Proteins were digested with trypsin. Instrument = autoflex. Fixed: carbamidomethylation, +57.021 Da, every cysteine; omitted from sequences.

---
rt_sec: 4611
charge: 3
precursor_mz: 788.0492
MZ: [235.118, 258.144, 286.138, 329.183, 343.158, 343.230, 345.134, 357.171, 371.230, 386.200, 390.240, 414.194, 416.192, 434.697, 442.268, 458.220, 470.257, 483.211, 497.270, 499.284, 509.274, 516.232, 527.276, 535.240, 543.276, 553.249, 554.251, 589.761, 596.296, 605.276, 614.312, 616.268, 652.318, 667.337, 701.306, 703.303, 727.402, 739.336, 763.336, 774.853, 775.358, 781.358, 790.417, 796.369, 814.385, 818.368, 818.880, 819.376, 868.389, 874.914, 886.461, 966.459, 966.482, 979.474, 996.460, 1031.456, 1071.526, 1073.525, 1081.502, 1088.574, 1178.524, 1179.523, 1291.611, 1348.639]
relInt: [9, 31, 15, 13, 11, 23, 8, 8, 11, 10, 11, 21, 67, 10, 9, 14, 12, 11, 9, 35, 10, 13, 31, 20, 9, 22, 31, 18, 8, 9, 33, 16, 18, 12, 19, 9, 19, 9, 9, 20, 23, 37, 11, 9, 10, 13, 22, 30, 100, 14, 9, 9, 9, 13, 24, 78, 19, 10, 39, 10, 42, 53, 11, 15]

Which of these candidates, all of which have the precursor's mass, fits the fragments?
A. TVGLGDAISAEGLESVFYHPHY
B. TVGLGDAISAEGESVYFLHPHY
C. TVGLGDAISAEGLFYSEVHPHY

C - TVGLGDAISAEGLFYSEVHPHY. b and y ions matched in the spectrum: 18 for A, 16 for B and 24 for C.

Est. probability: 99%
Ions assigned:
868.389	y7
1031.456	y8
416.192	y3
1179.523	y9 13C
1178.524	y9
1081.502	y20++
781.358	y6
614.312	b7
258.144	b3
996.460	y18++
343.230	a4
775.358	y13++ 13C
553.249	y4
535.240	y4-H2O
774.853	y13++
1071.526	b12
727.402	b8
589.761	y9++
652.318	y5
1348.639	y11
286.138	int. LGD
874.914	y15++
516.232	y8++
818.368	y14++
371.230	b4
1291.611	y10
343.158	int. GLGD
434.697	y7++
739.336	y12++
543.276	b6
235.118	int. HP
596.296	b7-H2O